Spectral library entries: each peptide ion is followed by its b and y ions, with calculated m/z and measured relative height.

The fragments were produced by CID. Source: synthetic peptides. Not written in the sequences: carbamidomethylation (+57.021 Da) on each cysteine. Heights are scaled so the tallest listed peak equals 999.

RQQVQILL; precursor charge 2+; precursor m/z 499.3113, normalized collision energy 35
245.186 : 100 = y2
320.680 : 20 = b5^2
358.270 : 30 = y3
377.222 : 240 = b6^2
433.764 : 999 = b7^2
486.329 : 20 = y4
512.294 : 30 = b4
640.353 : 80 = b5
753.437 : 250 = b6
866.521 : 30 = b7

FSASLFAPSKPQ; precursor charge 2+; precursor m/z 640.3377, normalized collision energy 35
244.129 : 80 = y2
372.224 : 20 = y3
393.177 : 10 = b4
459.256 : 20 = y4
487.769 : 180 = y9^2
506.261 : 130 = b5
523.287 : 20 = y10^2
556.309 : 999 = y5
566.803 : 40 = y11^2
627.346 : 450 = y6
653.329 : 60 = b6
724.366 : 230 = b7
774.414 : 659 = y7
821.419 : 10 = b8
887.499 : 80 = y8
908.451 : 10 = b9
974.531 : 50 = y9
1036.546 : 130 = b10
1045.568 : 10 = y10
1132.600 : 20 = y11
1133.599 : 20 = b11

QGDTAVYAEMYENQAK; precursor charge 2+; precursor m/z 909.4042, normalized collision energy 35
301.114 : 20 = b3
346.208 : 10 = y3
402.162 : 20 = b4
460.251 : 90 = y4
473.199 : 40 = b5
572.267 : 140 = b6
589.294 : 140 = y5
735.331 : 100 = b7
752.357 : 290 = y6
806.368 : 70 = b8
816.864 : 10 = y14^2
845.375 : 60 = y15^2
883.398 : 280 = y7
935.411 : 60 = b9
1012.440 : 350 = y8
1066.451 : 100 = b10
1083.478 : 519 = y9
1229.514 : 110 = b11
1246.541 : 999 = y10
1345.609 : 260 = y11
1358.557 : 60 = b12
1416.646 : 80 = y12
1472.600 : 10 = b13
1517.694 : 40 = y13
1600.658 : 20 = b14
1671.696 : 30 = b15

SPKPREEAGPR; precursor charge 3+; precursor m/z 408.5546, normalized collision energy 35
157.097 : 60 = b3^2
175.119 : 20 = y1
185.092 : 80 = b2
200.619 : 20 = y4^2
272.172 : 20 = y2
283.674 : 20 = b5^2
313.187 : 60 = b3
329.193 : 70 = y3
329.661 : 140 = y6^2
348.195 : 100 = b6^2
400.230 : 280 = y4
448.235 : 30 = b8^2
456.238 : 999 = y8^2
476.746 : 110 = b9^2
520.286 : 619 = y9^2
525.272 : 50 = b10^2
529.273 : 40 = y5
568.812 : 120 = y10^2
658.315 : 30 = y6

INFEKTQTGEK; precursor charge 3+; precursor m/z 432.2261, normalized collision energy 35
228.134 : 110 = b2
375.203 : 20 = b3
396.217 : 30 = y7^2
460.738 : 50 = y8^2
534.272 : 999 = y9^2
562.283 : 10 = y5
574.783 : 10 = b10^2
591.293 : 270 = y10^2

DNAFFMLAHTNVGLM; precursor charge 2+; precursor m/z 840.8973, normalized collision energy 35
263.142 : 20 = y2
301.114 : 10 = b3
320.164 : 70 = y3
419.232 : 30 = y4
448.183 : 10 = b4
595.251 : 30 = b5
631.785 : 20 = b11^2
634.323 : 20 = y6
681.319 : 90 = b12^2
709.830 : 250 = b13^2
726.292 : 40 = b6
766.372 : 999 = b14^2
771.382 : 70 = y7
910.413 : 30 = b8
955.503 : 60 = y9
1047.472 : 30 = b9
1086.543 : 60 = y10
1148.519 : 30 = b10
1233.612 : 50 = y11
1262.562 : 100 = b11
1361.631 : 430 = b12
1380.680 : 10 = y12
1418.652 : 100 = b13

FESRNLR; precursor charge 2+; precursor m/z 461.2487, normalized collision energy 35
175.119 : 70 = y1
277.118 : 40 = b2
288.203 : 30 = y2
323.193 : 999 = y5^2
387.714 : 30 = y6^2
402.246 : 60 = y3
520.251 : 10 = b4
634.294 : 30 = b5
645.379 : 40 = y5
747.378 : 60 = b6

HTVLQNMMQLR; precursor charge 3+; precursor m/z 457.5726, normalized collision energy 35
175.119 : 40 = y1
208.634 : 20 = y3^2
226.137 : 20 = b4^2
274.155 : 70 = y4^2
288.203 : 100 = y2
290.166 : 150 = b5^2
338.182 : 50 = b3
339.675 : 70 = y5^2
347.188 : 280 = b6^2
396.696 : 140 = y6^2
412.708 : 559 = b7^2
416.262 : 370 = y3
451.266 : 90 = b4
478.228 : 100 = b8^2
542.257 : 50 = b9^2
547.302 : 999 = y4
579.325 : 110 = b5
598.799 : 70 = b10^2
678.343 : 120 = y5
693.368 : 519 = b6
792.385 : 130 = y6
824.408 : 100 = b7